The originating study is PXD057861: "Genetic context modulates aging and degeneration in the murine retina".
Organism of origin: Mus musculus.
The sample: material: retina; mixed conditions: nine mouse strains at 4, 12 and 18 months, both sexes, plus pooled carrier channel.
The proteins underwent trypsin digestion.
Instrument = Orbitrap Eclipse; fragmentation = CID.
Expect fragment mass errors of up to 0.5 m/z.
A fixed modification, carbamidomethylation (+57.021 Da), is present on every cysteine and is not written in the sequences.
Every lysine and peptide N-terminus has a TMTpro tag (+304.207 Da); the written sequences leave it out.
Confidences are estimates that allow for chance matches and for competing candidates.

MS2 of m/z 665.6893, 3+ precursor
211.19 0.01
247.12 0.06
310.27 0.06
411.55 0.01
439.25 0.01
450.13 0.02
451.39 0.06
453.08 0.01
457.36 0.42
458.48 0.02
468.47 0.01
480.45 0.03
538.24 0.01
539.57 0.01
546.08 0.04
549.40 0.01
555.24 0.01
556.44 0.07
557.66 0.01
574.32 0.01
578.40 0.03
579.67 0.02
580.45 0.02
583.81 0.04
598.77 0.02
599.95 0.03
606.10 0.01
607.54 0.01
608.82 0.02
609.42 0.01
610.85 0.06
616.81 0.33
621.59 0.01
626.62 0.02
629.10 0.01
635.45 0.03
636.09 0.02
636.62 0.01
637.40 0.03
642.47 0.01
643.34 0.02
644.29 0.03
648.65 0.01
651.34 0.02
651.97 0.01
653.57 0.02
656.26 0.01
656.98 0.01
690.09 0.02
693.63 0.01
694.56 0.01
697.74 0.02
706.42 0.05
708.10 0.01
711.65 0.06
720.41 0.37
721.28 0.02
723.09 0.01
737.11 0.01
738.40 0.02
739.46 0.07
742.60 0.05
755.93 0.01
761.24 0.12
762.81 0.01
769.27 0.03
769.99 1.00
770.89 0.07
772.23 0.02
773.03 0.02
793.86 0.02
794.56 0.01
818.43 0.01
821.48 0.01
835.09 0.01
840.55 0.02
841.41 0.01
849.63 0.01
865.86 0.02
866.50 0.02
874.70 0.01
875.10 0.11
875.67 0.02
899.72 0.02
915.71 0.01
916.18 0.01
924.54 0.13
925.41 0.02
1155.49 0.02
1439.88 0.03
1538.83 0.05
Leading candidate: YASICQQNGIVPIVE
ID confidence: probable
Lower-ranked matches: YASICQQNGLVPIVE - outside chance
Mass alone cannot separate the I and L versions.
Chemical formula: C82[13C]7H144N20[15N]2O27S | Error: -0.3 ppm | Explained intensity: 57% | Cleavages seen: 7 of 14 | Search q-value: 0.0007 | Peptide ends: one end was not made by the enzyme
Fragment matches (first sequence): 247.12 [y2], 457.36 [y4], 458.48 [y4 M+1], 556.44 [y5], 578.40 [b7(2+)], 635.45 [b8(2+)], 720.41 [b10(2+)], 739.46 [b4], 761.24 [b11-H2O(2+)], 769.99 [b11(2+)], 875.10 [b13(2+)], 924.54 [b14(2+)], 1439.88 [b10], 1538.83 [b11]